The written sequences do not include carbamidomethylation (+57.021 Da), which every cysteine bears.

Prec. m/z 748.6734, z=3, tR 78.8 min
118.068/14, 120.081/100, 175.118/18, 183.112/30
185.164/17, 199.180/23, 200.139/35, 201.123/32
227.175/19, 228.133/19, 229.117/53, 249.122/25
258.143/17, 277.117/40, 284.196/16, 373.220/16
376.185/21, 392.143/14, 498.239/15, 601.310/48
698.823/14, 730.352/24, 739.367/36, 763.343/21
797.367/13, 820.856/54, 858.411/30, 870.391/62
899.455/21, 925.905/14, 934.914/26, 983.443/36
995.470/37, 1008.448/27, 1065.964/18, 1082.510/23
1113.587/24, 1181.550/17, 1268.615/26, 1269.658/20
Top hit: LDFEVDENTWHQEPMPTR
How sure: very high
Theoretical neutral mass: 2242.9953 Da
Explained intensity: 65%
Bonds covered: 14 of 17
From protein: Exocyst component Exo84 C-terminal domain-containing protein (AXG93_2997s1250, A0A176VRM7)
Location: 603-620
Organism: Marchantia polymorpha
Annotation: y1 +R at 175.12, y3 +PT at 373.22, y5 +PM at 601.31, y6 +E at 730.35, y7 +Q at 858.41, y8 +H at 995.47, y8^2 at 498.24, y9 +W at 1181.55, y11^2 +NT at 698.82, y12^2 +E at 763.34, y13^2 +D at 820.86, y14^2 +V at 870.39, y15^2 +E at 934.91, y16^2 +F at 1008.45, y17^2 +D at 1065.96, b2 +LD at 229.12, b3 +F at 376.19, y15-H2O^2 at 925.91, a2 at 201.12, FE-CO internal at 249.12, FE internal at 277.12, DFE internal at 392.14, imm. F at 120.08
Probable co-eluting peptide: QVSVVWDAYEATK/2 at m/z 748.38, with b2 at 228.13, y7 at 797.37, y8 at 983.44, y9 at 1082.51, y11 at 1268.62

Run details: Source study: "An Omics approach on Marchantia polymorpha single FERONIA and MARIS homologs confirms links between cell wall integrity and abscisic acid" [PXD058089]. This sample is of Marchantia polymorpha origin. Sample details: run type: fraction series; material: thallus with rhizoids; pooled conditions: Tak-1, Tak-2, Mpfer-1, Mpmri-1; extract: strong cation exchange fractionation; fraction: SCX fraction 7. Protein cleavage by trypsin. The instrument was Q Exactive Plus, and the fragmentation method was HCD.